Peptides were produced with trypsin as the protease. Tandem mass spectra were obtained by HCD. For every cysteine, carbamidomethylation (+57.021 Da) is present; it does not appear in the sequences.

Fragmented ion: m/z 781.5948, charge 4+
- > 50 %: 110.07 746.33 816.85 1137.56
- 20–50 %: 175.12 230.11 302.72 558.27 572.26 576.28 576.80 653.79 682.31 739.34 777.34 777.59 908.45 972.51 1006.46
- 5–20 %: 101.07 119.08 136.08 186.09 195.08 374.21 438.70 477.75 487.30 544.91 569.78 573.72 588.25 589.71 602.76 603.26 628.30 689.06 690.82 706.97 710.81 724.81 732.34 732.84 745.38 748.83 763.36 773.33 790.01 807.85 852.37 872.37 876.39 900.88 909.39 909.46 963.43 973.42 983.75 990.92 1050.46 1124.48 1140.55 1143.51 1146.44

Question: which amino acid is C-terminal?
R (arginine).

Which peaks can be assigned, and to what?
m/z 101.07: imm. Q
m/z 110.07: imm. H
m/z 136.08: imm. Y
m/z 175.12: y1
m/z 186.09: internal GQ
m/z 230.11: internal QT
m/z 438.70: y7^2
m/z 544.91: y15^3
m/z 558.27: y5-H2O
m/z 572.26: b9^2
m/z 576.28: y5
m/z 628.30: b5
m/z 653.79: b10^2
m/z 682.31: b11^2
m/z 710.81: y13^2
m/z 739.34: y6
m/z 746.33: b12^2
m/z 777.34: p-NH3^4
m/z 777.59: p-NH3^4+i
m/z 790.01: y21^3
m/z 807.85: y15-H2O^2
m/z 816.85: y15^2
m/z 852.37: b14^2
m/z 872.37: b15-NH3^2
m/z 876.39: y7
m/z 900.88: y17-NH3^2
m/z 909.39: y17^2
m/z 963.43: y8
m/z 973.42: b17^2
m/z 983.75: b26^3
m/z 990.92: y18^2
m/z 1006.46: b8
m/z 1050.46: y9
m/z 1124.48: b20^2
m/z 1143.51: b9

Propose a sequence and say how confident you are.
  IDRQDQSYHYGQPDGQGQSSHYGQTDR (0.99)

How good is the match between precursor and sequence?
By calculation the m/z is 781.5938, which means an error of +1.2 ppm.